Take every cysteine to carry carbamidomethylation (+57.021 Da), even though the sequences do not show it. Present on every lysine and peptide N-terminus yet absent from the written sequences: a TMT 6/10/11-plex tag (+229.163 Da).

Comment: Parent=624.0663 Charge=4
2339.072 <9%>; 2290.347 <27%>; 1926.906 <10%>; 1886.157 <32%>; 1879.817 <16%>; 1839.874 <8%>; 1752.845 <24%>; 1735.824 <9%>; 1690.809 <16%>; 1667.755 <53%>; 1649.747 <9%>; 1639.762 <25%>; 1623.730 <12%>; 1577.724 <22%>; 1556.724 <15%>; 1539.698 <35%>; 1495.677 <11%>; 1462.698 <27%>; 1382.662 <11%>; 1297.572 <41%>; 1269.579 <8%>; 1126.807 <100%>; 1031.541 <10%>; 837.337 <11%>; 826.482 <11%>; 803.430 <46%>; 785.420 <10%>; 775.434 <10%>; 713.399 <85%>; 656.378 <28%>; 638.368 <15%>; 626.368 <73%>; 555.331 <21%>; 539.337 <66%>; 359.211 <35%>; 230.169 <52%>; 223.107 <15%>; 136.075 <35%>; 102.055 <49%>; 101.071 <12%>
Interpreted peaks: 539.337 is y_2+ | 626.368 is y_3+ | 713.399 is y_4+ | 826.482 is y_5+ | 1462.698 is y_10+ | 1577.724 is y_11+ | 1690.809 is y_12+ | 359.211 is b_1+ | 803.430 is b_5+ | 1031.541 is b_7+ | 1539.698 is b_11+ | 1667.755 is b_12+ | 555.331 is b_3-H2O+ | 656.378 is b_4-H2O+ | 785.420 is b_5-H2O+ | 1649.747 is b_12-H2O+ | 775.434 is a_5+ | 1639.762 is a_12+ | 101.071 is Q immonium | 102.055 is E immonium | 136.075 is Y immonium | 230.169 is cleaved tag
Peptide candidates: {"ELTTEIDNNIEQISSYK, carrying a calcium ion in place of two protons (+37.947 Da) at an undetermined site": "90%"}
Species: Homo sapiens; Measured neutral mass: 2492.236 Da

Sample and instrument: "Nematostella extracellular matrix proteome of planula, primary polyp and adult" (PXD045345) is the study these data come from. The specimen is from Nematostella vectensis. Conditions of this sample: material: decellularized mesoglea (extracellular matrix). Proteins were cut into peptides with trypsin. Measurements were performed with Q Exactive as the instrument.